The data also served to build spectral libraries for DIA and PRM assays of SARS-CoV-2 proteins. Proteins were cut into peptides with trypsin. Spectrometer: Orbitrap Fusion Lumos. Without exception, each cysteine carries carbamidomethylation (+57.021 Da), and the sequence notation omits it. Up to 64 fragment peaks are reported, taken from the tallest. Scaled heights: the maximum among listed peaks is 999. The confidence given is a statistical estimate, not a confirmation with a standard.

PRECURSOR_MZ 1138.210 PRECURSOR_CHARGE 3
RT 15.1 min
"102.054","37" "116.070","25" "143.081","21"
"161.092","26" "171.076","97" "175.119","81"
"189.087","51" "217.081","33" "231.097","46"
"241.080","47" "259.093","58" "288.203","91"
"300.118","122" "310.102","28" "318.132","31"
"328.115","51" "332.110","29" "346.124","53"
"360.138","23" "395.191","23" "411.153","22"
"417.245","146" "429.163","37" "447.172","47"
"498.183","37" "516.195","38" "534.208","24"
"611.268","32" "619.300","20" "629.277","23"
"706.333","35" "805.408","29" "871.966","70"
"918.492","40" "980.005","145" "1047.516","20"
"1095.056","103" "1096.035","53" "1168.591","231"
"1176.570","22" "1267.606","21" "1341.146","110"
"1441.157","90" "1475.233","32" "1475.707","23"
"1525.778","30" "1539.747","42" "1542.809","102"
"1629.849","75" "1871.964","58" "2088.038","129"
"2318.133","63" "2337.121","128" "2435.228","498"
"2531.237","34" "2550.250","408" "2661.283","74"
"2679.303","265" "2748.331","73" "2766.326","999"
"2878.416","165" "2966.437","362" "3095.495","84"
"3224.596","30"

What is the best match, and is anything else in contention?
STEESLSEDVFTESELSPIREELVSSDELR (very high)

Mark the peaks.
102.054 imm. E
161.092 a(2)+
171.076 b(2)-H2O+
175.119 y(1)+
189.087 b(2)+
217.081 int. ES
231.097 int. TE
241.080 int. EE-H2O
259.093 int. EE
288.203 y(2)+
300.118 b(3)-H2O+
318.132 b(3)+
328.115 int. EES-H2O
332.110 int. SED
346.124 int. EES
360.138 int. TEE
417.245 y(3)+
429.163 b(4)-H2O+
447.172 b(4)+
516.195 b(5)-H2O+
534.208 b(5)+
619.300 y(5)+
629.277 b(6)-H2O+
706.333 y(6)+
805.408 y(7)+
871.966 y(15)++
918.492 y(8)+
980.005 y(17)++
1047.516 y(9)+
1095.056 y(19)++
1168.591 y(20)++
1176.570 y(10)+
1441.157 b(26)++
1475.233 y(26)-NH3++
1525.778 y(13)-NH3+
1539.747 y(27)-NH3++
1542.809 y(13)+
1629.849 y(14)+
1871.964 y(16)+
2088.038 y(18)+
2318.133 y(20)-H2O+
2435.228 y(21)+
2550.250 y(22)+
2661.283 y(23)-H2O+
2679.303 y(23)+
2748.331 y(24)-H2O+
2766.326 y(24)+
2966.437 y(26)+
3095.495 y(27)+

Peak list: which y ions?
y1, y2, y3, y5, y6, y7, y8, y9, y10, y13, y14, y15, y16, y17, y18, y19, y20, y21, y22, y23, y24, y26 and y27.

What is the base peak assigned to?
For m/z 2766.326, the assignment is y(24)+: the last 24 residues (SEDVFTESELSPIREELVSSDELR), charge 1+.

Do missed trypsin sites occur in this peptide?
1 left uncut: after R20.